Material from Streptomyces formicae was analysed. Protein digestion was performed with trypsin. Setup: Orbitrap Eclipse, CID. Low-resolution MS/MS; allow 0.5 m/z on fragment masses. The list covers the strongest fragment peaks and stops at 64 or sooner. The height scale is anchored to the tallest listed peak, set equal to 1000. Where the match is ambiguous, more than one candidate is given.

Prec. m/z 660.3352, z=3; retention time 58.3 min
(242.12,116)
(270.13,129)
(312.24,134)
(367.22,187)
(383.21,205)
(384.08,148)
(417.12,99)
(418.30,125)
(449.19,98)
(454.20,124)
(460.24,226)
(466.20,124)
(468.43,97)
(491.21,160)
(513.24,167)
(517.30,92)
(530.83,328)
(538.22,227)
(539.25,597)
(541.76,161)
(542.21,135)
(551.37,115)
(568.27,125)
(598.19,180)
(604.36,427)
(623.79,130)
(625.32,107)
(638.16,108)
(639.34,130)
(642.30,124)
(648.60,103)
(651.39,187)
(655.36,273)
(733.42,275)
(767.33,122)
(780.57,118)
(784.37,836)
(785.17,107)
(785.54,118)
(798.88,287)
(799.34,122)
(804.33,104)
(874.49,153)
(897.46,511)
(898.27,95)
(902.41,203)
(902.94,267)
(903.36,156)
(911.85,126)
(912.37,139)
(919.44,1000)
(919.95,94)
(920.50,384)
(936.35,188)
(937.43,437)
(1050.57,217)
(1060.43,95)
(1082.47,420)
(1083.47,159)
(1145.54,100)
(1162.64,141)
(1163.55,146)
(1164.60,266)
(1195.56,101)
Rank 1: (tmtpro)-DAIEADYLESNAAHR (0.90)
PTMs: a TMTpro tag on the N-terminus
Calculated monoisotopic mass: 1977.9717 Da
Precursor mass error: +6.1 ppm
Species: Streptomyces formicae
Assigned peaks:
(242.12,116) (unassigned)
(270.13,129) (unassigned)
(312.24,134) (y2+)
(367.22,187) (unassigned)
(383.21,205) (y3+)
(384.08,148) (unassigned)
(417.12,99) (unassigned)
(418.30,125) (unassigned)
(449.19,98) (y8++)
(454.20,124) (y4+)
(460.24,226) (unassigned)
(466.20,124) (unassigned)
(468.43,97) (unassigned)
(491.21,160) (b2+)
(513.24,167) (unassigned)
(517.30,92) (unassigned)
(530.83,328) (y9++)
(538.22,227) (unassigned)
(539.25,597) (unassigned)
(541.76,161) (b7++)
(542.21,135) (unassigned)
(551.37,115) (unassigned)
(568.27,125) (y5+)
(598.19,180) (unassigned)
(604.36,427) (b3+)
(623.79,130) (y11++)
(625.32,107) (unassigned)
(638.16,108) (unassigned)
(639.34,130) (unassigned)
(642.30,124) (unassigned)
(648.60,103) (unassigned)
(651.39,187) (unassigned)
(655.36,273) (y6+)
(733.42,275) (b4+)
(767.33,122) (y7-NH3+)
(780.57,118) (y14++)
(784.37,836) (y7+)
(785.17,107) (y7+ iso1)
(785.54,118) (unassigned)
(798.88,287) (b12++)
(799.34,122) (unassigned)
(804.33,104) (unassigned)
(874.49,153) (unassigned)
(897.46,511) (y8+)
(898.27,95) (y8+ iso1)
(902.41,203) (unassigned)
(902.94,267) (b14++)
(903.36,156) (unassigned)
(911.85,126) (unassigned)
(912.37,139) (unassigned)
(919.44,1000) (b6+)
(919.95,94) (unassigned)
(920.50,384) (unassigned)
(936.35,188) (unassigned)
(937.43,437) (unassigned)
(1050.57,217) (unassigned)
(1060.43,95) (y9+)
(1082.47,420) (b7+)
(1083.47,159) (b7+ iso1)
(1145.54,100) (unassigned)
(1162.64,141) (unassigned)
(1163.55,146) (unassigned)
(1164.60,266) (unassigned)
(1195.56,101) (b8+)